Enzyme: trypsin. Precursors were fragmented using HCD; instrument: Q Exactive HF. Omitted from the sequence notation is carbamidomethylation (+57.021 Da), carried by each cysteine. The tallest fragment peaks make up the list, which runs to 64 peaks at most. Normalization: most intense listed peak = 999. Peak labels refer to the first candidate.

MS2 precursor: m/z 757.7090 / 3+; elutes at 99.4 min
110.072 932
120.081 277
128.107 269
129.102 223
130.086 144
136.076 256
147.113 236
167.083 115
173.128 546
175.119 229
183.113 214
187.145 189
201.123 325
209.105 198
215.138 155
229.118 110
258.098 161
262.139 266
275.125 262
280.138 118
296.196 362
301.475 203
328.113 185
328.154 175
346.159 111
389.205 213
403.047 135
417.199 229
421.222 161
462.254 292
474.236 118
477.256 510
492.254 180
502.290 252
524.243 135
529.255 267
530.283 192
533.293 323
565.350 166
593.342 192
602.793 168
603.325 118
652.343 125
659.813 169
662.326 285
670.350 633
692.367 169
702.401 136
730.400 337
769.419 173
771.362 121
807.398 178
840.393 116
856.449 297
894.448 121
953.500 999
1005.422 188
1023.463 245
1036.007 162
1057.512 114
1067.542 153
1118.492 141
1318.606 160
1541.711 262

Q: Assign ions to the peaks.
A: 110.072 = H immonium, 120.081 = F immonium, 129.102 = y1-18, 130.086 = y1-17, 147.113 = y1, 173.128 = a2, 183.113 = b2-18, 187.145 = int TL-28, 201.123 = b2, 209.105 = int AH, 215.138 = int TL, 229.118 = int LD, 262.139 = y2, 275.125 = int HH, 280.138 = int AAH, 296.196 = b3-18, 328.113 = int PDD, 346.159 = int AHH, 417.199 = int AAHH, 462.254 = y4, 477.256 = y9^2+, 492.254 = int PSVHA, 529.255 = b10^2+, 533.293 = y5, 593.342 = b6, 602.793 = b11^2+, 652.343 = y6-18, 659.813 = b12^2+, 670.350 = y6, 702.401 = a7, 730.400 = b7, 769.419 = y7, 771.362 = y14^2+, 856.449 = y8, 953.500 = y9, 1036.007 = y19^2+, 1057.512 = b10, 1067.542 = y10, 1318.606 = b12, 1541.711 = y14

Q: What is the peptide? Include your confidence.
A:
* VTLAAHHPDDFNPSVHASLDK: 99%

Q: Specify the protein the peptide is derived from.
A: Hemoglobin subunit alpha (HBA, P01965), residues 107 to 127; it is shared, with other genes numbering 4.